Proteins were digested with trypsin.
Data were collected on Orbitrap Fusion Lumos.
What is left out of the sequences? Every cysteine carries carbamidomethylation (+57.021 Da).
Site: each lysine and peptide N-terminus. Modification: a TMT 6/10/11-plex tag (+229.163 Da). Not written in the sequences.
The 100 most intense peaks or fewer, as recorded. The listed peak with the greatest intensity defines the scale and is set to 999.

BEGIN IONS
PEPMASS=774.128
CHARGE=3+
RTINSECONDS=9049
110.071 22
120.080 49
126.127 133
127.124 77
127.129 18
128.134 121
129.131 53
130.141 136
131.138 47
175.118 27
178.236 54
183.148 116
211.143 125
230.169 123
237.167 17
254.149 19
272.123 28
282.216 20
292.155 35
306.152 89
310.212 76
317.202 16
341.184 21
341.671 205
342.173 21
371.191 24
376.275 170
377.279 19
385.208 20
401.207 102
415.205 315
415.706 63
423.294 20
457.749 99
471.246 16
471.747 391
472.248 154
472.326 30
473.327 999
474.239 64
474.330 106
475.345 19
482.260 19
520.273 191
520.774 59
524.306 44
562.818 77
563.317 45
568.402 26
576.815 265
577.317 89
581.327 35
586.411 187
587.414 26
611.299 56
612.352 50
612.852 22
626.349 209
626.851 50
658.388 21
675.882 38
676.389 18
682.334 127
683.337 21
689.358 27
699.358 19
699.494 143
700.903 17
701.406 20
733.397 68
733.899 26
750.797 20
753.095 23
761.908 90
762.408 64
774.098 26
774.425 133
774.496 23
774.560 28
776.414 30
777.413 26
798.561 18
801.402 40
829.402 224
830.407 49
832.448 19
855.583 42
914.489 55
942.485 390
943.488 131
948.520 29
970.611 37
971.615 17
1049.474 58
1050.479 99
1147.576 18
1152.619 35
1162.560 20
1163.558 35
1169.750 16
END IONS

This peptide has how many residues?
It contains 17 residues.

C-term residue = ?
That is lysine (K).

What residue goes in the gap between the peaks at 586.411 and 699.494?
That is a gap of 113.083, so it matches leucine or isoleucine (L/I) (residue mass 113.084).

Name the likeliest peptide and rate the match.
EN(+0.98)HAFLPIVVDGVLLPK (confidence 0.98)

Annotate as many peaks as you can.
110.071 (immonium H); 120.080 (immonium F); 126.127 (reporter); 127.124 (reporter); 127.129 (reporter); 128.134 (reporter); 129.131 (reporter); 130.141 (reporter); 131.138 (reporter); 183.148 (int LP-CO); 211.143 (int LP); 230.169 (cleaved tag); 237.167 (y2++); 272.123 (int VDG); 306.152 (b3++); 310.212 (int PIV); 341.671 (b4++); 342.173 (b4++ isotope); 371.191 (int VVDG); 376.275 (y1+); 377.279 (y1+ isotope); 385.208 (int DGVL); 415.205 (b5++); 415.706 (b5++ isotope); 423.294 (int LPIV); 471.747 (b6++); 472.248 (b6++ isotope); 473.327 (y2+); 474.239 (b2+); 474.330 (y2+ isotope); 520.273 (b7++); 520.774 (b7++ isotope); 524.306 (int PIVVD); 568.402 (y3-H2O+); 576.815 (b8++); 577.317 (b8++ isotope); 581.327 (int PIVVDG); 586.411 (y3+); 587.414 (y3+ isotope); 611.299 (b3+); 626.349 (b9++); 626.851 (b9++ isotope); 675.882 (b10++); 676.389 (b10++ isotope); 682.334 (b4+); 683.337 (b4+ isotope); 699.494 (y4+); 733.397 (b11++); 733.899 (b11++ isotope); 761.908 (b12++); 762.408 (b12++ isotope); 798.561 (y5+); 801.402 (a5+); 829.402 (b5+); 830.407 (b5+ isotope); 855.583 (y6+); 914.489 (a6+); 942.485 (b6+); 943.488 (b6+ isotope); 970.611 (y7+); 971.615 (y7+ isotope); 1152.619 (b8+)

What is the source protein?
Carboxylic ester hydrolase (CES1, A0ABI7W0T3), residues 291 to 307 (not unique: other genes encoding it, 1).

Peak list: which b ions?
b2, b3, b4, b5, b6, b7, b8, b9, b10, b11 and b12.

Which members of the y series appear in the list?
y1, y2, y3, y4, y5, y6 and y7.